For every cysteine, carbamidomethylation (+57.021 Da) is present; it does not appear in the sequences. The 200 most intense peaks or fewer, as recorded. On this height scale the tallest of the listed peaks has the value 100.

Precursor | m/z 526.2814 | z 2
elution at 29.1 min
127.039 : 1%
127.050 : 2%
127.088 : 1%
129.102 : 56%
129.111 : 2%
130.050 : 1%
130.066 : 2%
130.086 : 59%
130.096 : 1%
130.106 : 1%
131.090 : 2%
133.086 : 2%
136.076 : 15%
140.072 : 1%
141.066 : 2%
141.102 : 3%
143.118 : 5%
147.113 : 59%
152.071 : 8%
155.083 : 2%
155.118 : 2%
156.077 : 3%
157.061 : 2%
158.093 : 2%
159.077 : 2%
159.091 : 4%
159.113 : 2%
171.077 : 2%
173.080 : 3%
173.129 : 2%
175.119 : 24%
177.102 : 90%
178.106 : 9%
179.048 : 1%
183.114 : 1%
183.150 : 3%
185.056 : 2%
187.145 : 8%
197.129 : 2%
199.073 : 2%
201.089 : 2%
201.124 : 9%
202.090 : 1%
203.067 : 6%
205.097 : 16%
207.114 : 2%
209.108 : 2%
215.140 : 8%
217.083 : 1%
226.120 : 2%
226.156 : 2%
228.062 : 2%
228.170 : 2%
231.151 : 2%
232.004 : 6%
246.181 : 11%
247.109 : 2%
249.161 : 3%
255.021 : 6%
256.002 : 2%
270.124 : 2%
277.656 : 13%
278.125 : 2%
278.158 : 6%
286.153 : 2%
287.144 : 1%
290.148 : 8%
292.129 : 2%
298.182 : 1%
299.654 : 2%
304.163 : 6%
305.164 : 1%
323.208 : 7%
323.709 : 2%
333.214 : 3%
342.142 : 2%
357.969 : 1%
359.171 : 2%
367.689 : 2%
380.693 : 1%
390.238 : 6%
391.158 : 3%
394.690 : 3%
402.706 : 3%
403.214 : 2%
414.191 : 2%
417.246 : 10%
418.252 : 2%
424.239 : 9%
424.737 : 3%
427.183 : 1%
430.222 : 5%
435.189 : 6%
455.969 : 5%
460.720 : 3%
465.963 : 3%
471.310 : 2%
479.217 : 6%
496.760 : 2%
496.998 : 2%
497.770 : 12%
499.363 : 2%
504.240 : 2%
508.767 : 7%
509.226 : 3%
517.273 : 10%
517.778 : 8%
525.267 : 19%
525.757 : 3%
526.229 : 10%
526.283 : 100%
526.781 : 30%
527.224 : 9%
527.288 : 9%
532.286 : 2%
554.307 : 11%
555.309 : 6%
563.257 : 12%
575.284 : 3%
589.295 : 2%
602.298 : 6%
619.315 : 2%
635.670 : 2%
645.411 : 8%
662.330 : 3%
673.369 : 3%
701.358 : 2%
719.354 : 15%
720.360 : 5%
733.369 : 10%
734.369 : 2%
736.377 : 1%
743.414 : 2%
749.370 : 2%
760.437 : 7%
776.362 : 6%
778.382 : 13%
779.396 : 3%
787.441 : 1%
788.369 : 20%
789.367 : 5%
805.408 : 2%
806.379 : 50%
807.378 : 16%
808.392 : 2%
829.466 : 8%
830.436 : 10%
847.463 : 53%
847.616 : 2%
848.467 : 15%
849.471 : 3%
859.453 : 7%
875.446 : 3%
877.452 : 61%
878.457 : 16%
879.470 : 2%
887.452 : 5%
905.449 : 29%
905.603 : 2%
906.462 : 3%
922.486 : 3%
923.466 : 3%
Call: GFSDRVGSVK 99%
Monoisotopic mass: 1050.5458 Da; Precursor error: +2.3 ppm; Share of listed intensity explained: 67%; Cleavages seen: 9 of 9; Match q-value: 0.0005; Observed mass: 1050.548 Da
Annotation:
| m/z | ion |
|---|---|
| 129.102 | y(1)-H2O |
| 130.086 | y(1)-NH3 |
| 131.090 | y(1)-NH3 isotope |
| 147.113 | y(1) |
| 177.102 | a(2) |
| 178.106 | a(2) isotope |
| 185.056 | int(SD-H2O) |
| 203.067 | int(SD) |
| 205.097 | b(2) |
| 228.170 | y(2)-H2O |
| 246.181 | y(2) |
| 292.129 | b(3) |
| 323.208 | y(6)++ |
| 323.709 | y(6)++ isotope |
| 333.214 | y(3) |
| 359.171 | int(SDR) |
| 390.238 | y(4) |
| 394.690 | b(8)-H2O++ |
| 424.239 | y(8)++ |
| 424.737 | y(8)++ isotope |
| 497.770 | y(9)++ |
| 517.273 | prec-H2O++ |
| 517.778 | prec-H2O++ isotope |
| 526.283 | prec++ |
| 526.781 | prec++ isotope |
| 563.257 | b(5) |
| 645.411 | y(6) |
| 662.330 | b(6) |
| 719.354 | b(7) |
| 720.360 | b(7) isotope |
| 743.414 | y(7)-NH3 |
| 760.437 | y(7) |
| 778.382 | a(8) |
| 788.369 | b(8)-H2O |
| 789.367 | b(8)-H2O isotope |
| 806.379 | b(8) |
| 807.378 | b(8) isotope |
| 829.466 | y(8)-H2O |
| 830.436 | y(8)-NH3 |
| 847.463 | y(8) |
| 848.467 | y(8) isotope |
| 849.471 | y(8) 2nd isotope |
| 877.452 | a(9) |
| 878.457 | a(9) isotope |
| 887.452 | b(9)-H2O |
| 905.449 | b(9) |

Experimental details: Source species: Homo sapiens. Sample conditions: material: lens fiber cells; extract: urea-insoluble fraction; lens region: outer nucleus. enzyme=trypsin. The fragmentation method was HCD, and the measurements were made on Q Exactive.